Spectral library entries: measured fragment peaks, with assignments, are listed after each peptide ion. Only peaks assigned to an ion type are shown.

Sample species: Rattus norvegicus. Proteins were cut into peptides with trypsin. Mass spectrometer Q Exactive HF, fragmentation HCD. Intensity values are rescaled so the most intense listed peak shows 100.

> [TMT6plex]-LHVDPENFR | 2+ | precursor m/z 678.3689
- 110.072=9 (immonium H)
- 112.088=2 (immonium R-NH3)
- 158.093=2 (y1-NH3)
- 175.119=11 (y1)
- 209.140=2 (internal-HV-CO)
- 230.171=29 (cleaved tag)
- 237.136=2 (internal-HV)
- 315.261=8 (a1)
- 322.188=2 (y2)
- 341.146=3 (internal-PEN)
- 343.255=19 (b1)
- 347.711=2 (b4^2)
- 352.162=4 (internal-HVD)
- 419.204=3 (y3-NH3)
- 436.232=9 (y3)
- 452.319=2 (a2)
- 480.315=12 (b2)
- 507.243=2 (y8^2)
- 517.779=2 (b7^2)
- 518.278=2 (b7^2 isotope)
- 579.386=5 (b3)
- 645.302=5 (y5-NH3)
- 662.327=100 (y5)
- 669.371=2 (precursor-H2O^2)
- 669.869=3 (precursor-H2O^2 isotope)
- 694.410=66 (b4)
- 777.352=3 (y6)
- 876.422=3 (y7)
- 920.504=2 (b6)
- 1013.476=8 (y8)
- 1034.547=2 (b7)
Confidence in the match: 0.99

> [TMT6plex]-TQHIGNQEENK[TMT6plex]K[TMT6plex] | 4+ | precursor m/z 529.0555
- 101.071=8 (immonium Q)
- 110.072=96 (immonium H)
- 230.171=43 (cleaved tag)
- 298.673=50 (b3^2)
- 331.217=10 (b1)
- 355.210=16 (b4^2)
- 376.273=11 (y1)
- 459.277=53 (b2)
- 488.813=9 (y4^2)
- 496.262=9 (b7-NH3^2)
- 524.799=11 (precursor-NH3^4)
- 553.330=22 (y5^2)
- 568.336=15 (a3)
- 596.338=79 (b3)
- 617.365=11 (y6^2)
- 674.387=12 (y7^2)
- 694.376=17 (y8-NH3^2)
- 702.897=100 (y8^2)
- 759.424=10 (y9^2)
Confidence in the match: 0.99

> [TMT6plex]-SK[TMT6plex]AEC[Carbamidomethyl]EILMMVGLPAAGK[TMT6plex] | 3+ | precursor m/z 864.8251
- 141.103=3 (internal-PA-CO)
- 169.098=4 (internal-PA)
- 230.170=14 (cleaved tag)
- 336.716=16 (y5^2)
- 376.276=15 (y1)
- 433.298=12 (y2)
- 504.335=16 (y3)
- 575.374=11 (y4)
- 582.310=18 (b6^2)
- 638.854=28 (b7^2)
- 672.425=100 (y5)
- 695.395=65 (b8^2)
- 760.915=67 (b9^2)
- 785.511=5 (y6)
- 826.436=32 (b10^2)
- 842.532=29 (y7)
- 875.969=14 (b11^2)
- 904.481=31 (b12^2)
- 941.601=10 (y8)
- 961.023=3 (b13^2)
- 1072.643=6 (y9)
- 1163.621=3 (b6)
- 1203.674=4 (y10)
- 1276.698=3 (b7)
- 1389.776=3 (b8)
- 1520.824=3 (b9)
Confidence in the match: 0.99

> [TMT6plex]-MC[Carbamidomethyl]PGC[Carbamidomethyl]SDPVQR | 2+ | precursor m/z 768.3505
- 101.071=2 (immonium Q)
- 175.119=13 (y1)
- 230.171=18 (cleaved tag)
- 286.153=5 (y2-NH3)
- 333.214=4 (a1)
- 361.211=10 (b1)
- 482.273=6 (y4-NH3)
- 493.249=5 (a2)
- 499.300=100 (y4)
- 521.242=18 (b2)
- 759.847=2 (precursor-NH3^2)
- 835.343=3 (b5)
- 1015.470=9 (y9)
- 1037.407=56 (b7)
- 1233.525=2 (b9)
- 1361.594=2 (b10)
Confidence in the match: 0.85

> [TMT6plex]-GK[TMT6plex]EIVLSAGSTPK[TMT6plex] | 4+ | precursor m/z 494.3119
- 102.056=5 (immonium E)
- 159.077=4 (internal-SA)
- 230.171=35 (cleaved tag)
- 237.168=33 (y2^2)
- 376.276=39 (y1)
- 387.251=5 (b3^2)
- 443.793=22 (b4^2)
- 473.329=100 (y2)
- 484.325=13 (b5-H2O^2)
- 549.869=35 (b6^2)
- 574.378=3 (y3)
- 584.381=22 (b7-H2O^2)
- 593.387=30 (b7^2)
- 619.896=8 (b8-H2O^2)
- 628.902=12 (b8^2)
- 644.386=4 (y4-NH3)
- 657.416=25 (b9^2)
- 691.924=30 (b10-H2O^2)
- 700.931=6 (b10^2)
Confidence in the match: 0.99